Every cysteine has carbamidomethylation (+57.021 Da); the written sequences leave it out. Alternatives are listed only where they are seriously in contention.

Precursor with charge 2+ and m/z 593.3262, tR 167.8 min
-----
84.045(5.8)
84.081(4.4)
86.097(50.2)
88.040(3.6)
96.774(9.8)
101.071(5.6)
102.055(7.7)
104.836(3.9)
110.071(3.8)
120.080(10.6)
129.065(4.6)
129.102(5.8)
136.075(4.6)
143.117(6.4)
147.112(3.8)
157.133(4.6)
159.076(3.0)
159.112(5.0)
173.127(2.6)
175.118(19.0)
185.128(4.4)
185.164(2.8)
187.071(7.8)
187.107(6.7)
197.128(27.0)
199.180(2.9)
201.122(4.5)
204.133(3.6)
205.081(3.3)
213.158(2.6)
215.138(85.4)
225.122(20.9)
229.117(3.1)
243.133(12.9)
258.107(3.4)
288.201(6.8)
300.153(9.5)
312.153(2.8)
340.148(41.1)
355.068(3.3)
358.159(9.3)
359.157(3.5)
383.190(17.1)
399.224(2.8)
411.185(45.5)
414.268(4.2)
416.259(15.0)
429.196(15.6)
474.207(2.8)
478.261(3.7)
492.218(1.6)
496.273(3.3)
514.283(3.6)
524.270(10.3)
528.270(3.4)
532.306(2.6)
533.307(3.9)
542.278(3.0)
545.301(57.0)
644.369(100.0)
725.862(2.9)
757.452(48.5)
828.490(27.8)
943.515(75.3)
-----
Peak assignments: 175.118 = y1 +R | 288.201 = y2 +L | 416.259 = y3 +Q | 545.301 = y4 +E | 644.369 = y5 +V | 757.452 = y6 +L | 828.490 = y7 +A | 943.515 = y8 +D | 243.133 = b2 +EI | 358.159 = b3 +D | 429.196 = b4 +A | 542.278 = b5 +L | 528.270 = y4-NH3 | 225.122 = b2-H2O | 340.148 = b3-H2O | 411.185 = b4-H2O | 524.270 = b5-H2O | 102.055 = a1 | 215.138 = a2 | 514.283 = a5 | 157.133 = internal AL-CO | 159.076 = internal DA-CO | 185.128 = internal AL | 185.164 = internal LV-CO | 187.071 = internal DA | 201.122 = internal ID-CO | 213.158 = internal LV | 229.117 = internal ID | 258.107 = internal EQ | 300.153 = internal IDA | 399.224 = internal DALV | 84.045 = immonium E-H2O | 86.097 = immonium L/I | 88.040 = immonium D | 101.071 = immonium Q
Rank 1: EIDALVEQLR
Reliability: almost certain, 99%
Mods: none
Chemical formula: C51H88N14O18
Precursor mass error: -1.9 ppm
Cleavages seen: 8 of 9

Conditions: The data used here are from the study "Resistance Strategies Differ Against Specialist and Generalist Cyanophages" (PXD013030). Recorded for this sample: organism: Synechococcus; treatment: cyanophage infection. Protease used: trypsin. Spectra from Q Exactive, fragmentation method HCD.